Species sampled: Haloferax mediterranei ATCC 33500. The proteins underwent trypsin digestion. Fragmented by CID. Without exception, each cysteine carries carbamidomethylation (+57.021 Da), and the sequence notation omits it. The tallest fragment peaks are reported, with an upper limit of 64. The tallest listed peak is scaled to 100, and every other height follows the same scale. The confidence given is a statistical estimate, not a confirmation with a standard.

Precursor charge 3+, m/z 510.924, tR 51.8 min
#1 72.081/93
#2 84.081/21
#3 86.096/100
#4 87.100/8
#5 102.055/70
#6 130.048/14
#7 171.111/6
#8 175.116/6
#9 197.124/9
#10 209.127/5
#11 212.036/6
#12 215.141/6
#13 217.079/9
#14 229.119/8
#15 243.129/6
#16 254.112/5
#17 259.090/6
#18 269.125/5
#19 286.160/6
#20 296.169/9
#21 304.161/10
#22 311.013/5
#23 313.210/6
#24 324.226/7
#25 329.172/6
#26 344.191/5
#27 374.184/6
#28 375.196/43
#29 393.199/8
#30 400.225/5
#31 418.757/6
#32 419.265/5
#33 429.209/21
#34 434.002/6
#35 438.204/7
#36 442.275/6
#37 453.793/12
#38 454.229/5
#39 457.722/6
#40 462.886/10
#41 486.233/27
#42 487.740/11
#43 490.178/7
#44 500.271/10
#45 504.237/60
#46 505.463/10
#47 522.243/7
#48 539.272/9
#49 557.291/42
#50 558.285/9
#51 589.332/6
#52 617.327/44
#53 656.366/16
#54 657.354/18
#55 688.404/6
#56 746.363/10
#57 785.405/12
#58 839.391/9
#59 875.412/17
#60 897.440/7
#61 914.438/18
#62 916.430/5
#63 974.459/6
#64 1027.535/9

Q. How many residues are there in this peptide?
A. Length: 13 residues.

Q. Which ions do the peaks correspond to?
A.
y1 +R: 175.116
y2 +E: 304.161
y3 +A: 375.196
y4 +E: 504.237
y5 +L: 617.327
y6 +E: 746.363
y7 +E: 875.412
y7 2+: 438.204
y8 +V: 974.459
y8 2+: 487.740
b5: 557.291
b6 +V: 656.366
b7 +E: 785.405
b7 2+: 393.199
b8 +E: 914.438
b8 2+: 457.722
b9 +L: 1027.535
y4-H2O: 486.233
y7-H2O 2+: 429.209
b5-H2O: 539.272
int AV: 171.111
int EE: 259.090
imm V: 72.081
imm K-NH3: 84.081
imm L/I: 86.096
imm E: 102.055
imm L/I iso1: 87.100

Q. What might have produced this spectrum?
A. KDELAVEELEAER
How sure: 0.99

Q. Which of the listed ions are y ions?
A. y1, y2, y3, y4, y5, y6, y7 and y8.

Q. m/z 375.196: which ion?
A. m/z 375.196 represents y3, namely the last 3 residues (AER), charge 1+.

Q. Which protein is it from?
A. Membrane protease subunit, stomatin/prohibitin (hflC, I3R0Y1), residues 226 to 238.

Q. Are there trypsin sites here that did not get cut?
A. It contains 1, located after K1.